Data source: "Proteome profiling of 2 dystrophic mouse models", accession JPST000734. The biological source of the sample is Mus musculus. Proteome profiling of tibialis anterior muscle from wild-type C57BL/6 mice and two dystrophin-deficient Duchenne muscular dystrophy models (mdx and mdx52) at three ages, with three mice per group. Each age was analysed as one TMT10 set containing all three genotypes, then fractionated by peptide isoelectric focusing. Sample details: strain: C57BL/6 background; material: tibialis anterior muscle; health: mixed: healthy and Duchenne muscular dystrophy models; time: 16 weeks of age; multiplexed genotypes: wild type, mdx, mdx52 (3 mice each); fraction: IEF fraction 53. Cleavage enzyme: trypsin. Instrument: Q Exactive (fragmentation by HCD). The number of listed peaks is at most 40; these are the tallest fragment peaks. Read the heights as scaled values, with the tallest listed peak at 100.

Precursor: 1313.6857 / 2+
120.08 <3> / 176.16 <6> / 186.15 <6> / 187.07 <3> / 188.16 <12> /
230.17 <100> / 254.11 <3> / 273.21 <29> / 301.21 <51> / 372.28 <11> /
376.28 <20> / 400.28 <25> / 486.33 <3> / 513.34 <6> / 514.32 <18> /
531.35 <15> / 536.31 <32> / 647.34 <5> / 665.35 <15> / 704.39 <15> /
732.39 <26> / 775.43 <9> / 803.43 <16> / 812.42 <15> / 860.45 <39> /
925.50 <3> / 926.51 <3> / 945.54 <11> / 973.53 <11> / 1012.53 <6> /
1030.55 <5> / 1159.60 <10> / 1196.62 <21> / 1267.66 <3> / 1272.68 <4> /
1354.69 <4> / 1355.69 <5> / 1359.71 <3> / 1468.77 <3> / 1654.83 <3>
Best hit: [TMT6plex]-AVNW[Dioxidation]AGIGELSAPSSLFEC[Carbamidomethyl]K[TMT6plex], probability 0.90
Calculated mass: 2625.3514 Da; Precursor error: +2.1 ppm; Share of listed intensity explained: 90%; Bonds covered: 18 of 19; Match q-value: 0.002; Source protein: Myomesin-3 (Myom3, A2ABU4); Protein positions: 778-797; Order taken from the database: P13-S14
Peaks accounted for:
120.08 <3> "F immonium" / 176.16 <6> "n/a" / 186.15 <6> "n/a" / 187.07 <3> "int GE" / 188.16 <12> "n/a" /
230.17 <100> "cleaved tag" / 254.11 <3> "n/a" / 273.21 <29> "a1" / 301.21 <51> "b1" / 372.28 <11> "a2" /
376.28 <20> "y1" / 400.28 <25> "b2" / 486.33 <3> "a3" / 513.34 <6> "n/a" / 514.32 <18> "b3" /
531.35 <15> "n/a" / 536.31 <32> "y2" / 647.34 <5> "y3-H2O" / 665.35 <15> "y3" / 704.39 <15> "a4" /
732.39 <26> "b4" / 775.43 <9> "a5" / 803.43 <16> "b5" / 812.42 <15> "y4" / 860.45 <39> "b6" /
925.50 <3> "y5" / 926.51 <3> "n/a" / 945.54 <11> "a7" / 973.53 <11> "b7" / 1012.53 <6> "y6" /
1030.55 <5> "b8" / 1159.60 <10> "b9" / 1196.62 <21> "y8" / 1267.66 <3> "y9" / 1272.68 <4> "b10" /
1354.69 <4> "y10" / 1355.69 <5> "y10 M+1" / 1359.71 <3> "b11" / 1468.77 <3> "n/a" / 1654.83 <3> "n/a"